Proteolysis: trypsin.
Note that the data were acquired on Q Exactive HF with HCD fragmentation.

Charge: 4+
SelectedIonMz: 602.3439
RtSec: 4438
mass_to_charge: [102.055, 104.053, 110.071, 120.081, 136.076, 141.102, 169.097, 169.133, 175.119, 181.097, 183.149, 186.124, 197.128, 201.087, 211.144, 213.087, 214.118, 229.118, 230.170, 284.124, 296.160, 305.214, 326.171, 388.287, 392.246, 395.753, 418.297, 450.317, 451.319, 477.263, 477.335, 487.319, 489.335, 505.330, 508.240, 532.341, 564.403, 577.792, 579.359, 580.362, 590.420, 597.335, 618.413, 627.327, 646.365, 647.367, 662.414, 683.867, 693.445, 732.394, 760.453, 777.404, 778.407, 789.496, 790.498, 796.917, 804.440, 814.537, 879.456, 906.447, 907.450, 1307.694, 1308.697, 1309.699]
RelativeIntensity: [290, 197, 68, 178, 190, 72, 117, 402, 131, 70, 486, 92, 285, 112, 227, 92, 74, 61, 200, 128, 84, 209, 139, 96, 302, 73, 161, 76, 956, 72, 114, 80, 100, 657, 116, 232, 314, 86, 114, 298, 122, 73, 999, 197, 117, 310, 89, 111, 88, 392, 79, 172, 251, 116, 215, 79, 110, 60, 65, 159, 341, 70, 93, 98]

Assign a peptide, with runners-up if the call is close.
(tmtpro)-SLLPVEPLVEEC(cam)EK(tmtpro)R [99%]

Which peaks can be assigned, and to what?
* 618.413 = b3
* 505.330 = b2
* 732.394 = y9^2+
* 392.246 = b1
* 102.055 = imm E
* 305.214 = tag ion
* 627.327 = y7^2+
* 326.171 = internal-PVE
* 175.119 = y1
* 590.420 = a3
* 477.335 = a2
* 683.867 = y8^2+
* 577.792 = y6^2+
* 487.319 = b2-H2O
* 796.917 = y10^2+
* 814.537 = b5

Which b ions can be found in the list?
b1, b2, b3 and b5.